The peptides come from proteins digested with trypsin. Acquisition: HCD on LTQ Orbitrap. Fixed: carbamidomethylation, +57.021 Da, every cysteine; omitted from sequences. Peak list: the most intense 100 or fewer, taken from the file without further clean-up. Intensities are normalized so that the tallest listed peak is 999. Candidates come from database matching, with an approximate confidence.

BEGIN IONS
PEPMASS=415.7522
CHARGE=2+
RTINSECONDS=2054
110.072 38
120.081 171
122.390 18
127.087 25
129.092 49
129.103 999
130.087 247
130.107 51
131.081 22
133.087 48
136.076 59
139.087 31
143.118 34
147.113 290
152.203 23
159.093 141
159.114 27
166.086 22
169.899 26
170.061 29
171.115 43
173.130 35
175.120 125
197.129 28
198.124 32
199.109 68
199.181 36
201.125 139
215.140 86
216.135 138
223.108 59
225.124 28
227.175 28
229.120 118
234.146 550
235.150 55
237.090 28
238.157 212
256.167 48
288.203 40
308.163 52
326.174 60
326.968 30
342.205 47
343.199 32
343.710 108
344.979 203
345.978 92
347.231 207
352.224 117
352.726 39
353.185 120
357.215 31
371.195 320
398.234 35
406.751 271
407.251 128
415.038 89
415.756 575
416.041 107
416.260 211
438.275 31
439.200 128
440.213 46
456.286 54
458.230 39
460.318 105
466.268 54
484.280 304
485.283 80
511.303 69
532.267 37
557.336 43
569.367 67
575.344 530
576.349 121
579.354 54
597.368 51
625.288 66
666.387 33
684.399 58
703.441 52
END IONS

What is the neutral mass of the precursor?
The value is 829.490 Da, the product of (m/z − 1.00728) and 2.

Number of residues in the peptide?
Residue count: 7.

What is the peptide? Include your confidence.
[Formyl]-VKDILSK
Conf.: 0.85

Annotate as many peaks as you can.
147.113 = y1 +K; 234.146 = y2 +S; 347.231 = y3 +L; 460.318 = y4 +I; 575.344 = y5 +D; 703.441 = y6 +K; 352.224 = y6 2+; 256.167 = b2 +[Formyl]-VK; 371.195 = b3 +D; 484.280 = b4 +I; 597.368 = b5 +L; 684.399 = b6 +S; 129.103 = y1-H2O; 130.087 = y1-NH3; 216.135 = y2-H2O; 557.336 = y5-H2O; 343.710 = y6-NH3 2+; 238.157 = b2-H2O; 353.185 = b3-H2O; 466.268 = b4-H2O; 579.354 = b5-H2O; 666.387 = b6-H2O; 343.199 = a3; 456.286 = a4; 569.367 = a5; 406.751 = parent-H2O 2+; 415.756 = parent 2+; 173.130 = internal LS-CO; 199.181 = internal IL-CO; 201.125 = internal LS; 227.175 = internal IL; 229.120 = internal DI; 342.205 = internal DIL; 357.215 = internal KDI; 130.107 = y1-H2O iso1; 235.150 = y2 iso1; 352.726 = y6 2+ iso1; 407.251 = parent-H2O 2+ iso1; 416.260 = parent 2+ iso1; 485.283 = b4 iso1; 576.349 = y5 iso1

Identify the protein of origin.
Protein FAM98B (FAM98B, Q52LJ0), residues 178 to 184.

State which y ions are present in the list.
y1, y2, y3, y4, y5 and y6.